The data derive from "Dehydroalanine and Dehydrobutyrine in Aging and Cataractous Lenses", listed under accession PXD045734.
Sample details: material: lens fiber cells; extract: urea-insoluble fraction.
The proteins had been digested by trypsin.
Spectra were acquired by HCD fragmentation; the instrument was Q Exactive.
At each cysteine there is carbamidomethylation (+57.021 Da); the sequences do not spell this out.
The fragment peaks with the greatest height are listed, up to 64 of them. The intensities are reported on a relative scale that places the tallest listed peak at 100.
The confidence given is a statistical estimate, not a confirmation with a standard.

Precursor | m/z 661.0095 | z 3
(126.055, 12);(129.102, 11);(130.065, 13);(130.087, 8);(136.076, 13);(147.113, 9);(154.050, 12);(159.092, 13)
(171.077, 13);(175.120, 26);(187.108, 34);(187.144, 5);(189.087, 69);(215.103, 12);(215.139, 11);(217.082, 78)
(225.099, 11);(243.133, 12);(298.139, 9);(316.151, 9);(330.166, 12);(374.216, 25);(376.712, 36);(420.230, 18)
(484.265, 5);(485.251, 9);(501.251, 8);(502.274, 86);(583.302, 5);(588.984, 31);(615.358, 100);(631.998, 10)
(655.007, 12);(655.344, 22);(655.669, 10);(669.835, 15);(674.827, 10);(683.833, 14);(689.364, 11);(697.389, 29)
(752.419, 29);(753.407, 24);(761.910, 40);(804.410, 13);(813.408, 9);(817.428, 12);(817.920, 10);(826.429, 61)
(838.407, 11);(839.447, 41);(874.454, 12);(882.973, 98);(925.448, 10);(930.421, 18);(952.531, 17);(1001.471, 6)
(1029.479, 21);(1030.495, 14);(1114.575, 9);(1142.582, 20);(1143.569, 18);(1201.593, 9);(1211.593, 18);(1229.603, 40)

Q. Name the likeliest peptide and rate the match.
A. SQ(+0.98)LEEGREVLSHLQAQR
Estimated confidence: 98%

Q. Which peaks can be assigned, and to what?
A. 615.358: y5, 882.973: y15^2, 502.274: y4, 217.082: b2, 189.087: a2, 826.429: y14^2, 839.447: y7, 1229.603: b11, 761.910: y13^2, 376.712: y6^2, 588.984: y15^3, 752.419: y6, 697.389: y12^2, 175.120: y1, 374.216: y3, 753.407: y13-NH3^2, 655.344: precursor-H2O^3 iso1, 1029.479: b9, 1142.582: b10, 420.230: y7^2, 930.421: b8, 1211.593: b11-H2O, 952.531: y8, 683.833: b12^2, 804.410: b14^2, 874.454: y15-NH3^2, 243.133: int. Q(+0.98)L, 655.007: precursor-H2O^3, 330.166: b3, 817.428: y14-H2O^2, 225.099: int. SH, 215.139: int. Q(+0.98)L-CO, 817.920: y14-NH3^2, 631.998: y16^3, 674.827: b12-H2O^2, 485.251: y4-NH3, 1114.575: a10, 484.265: y4-H2O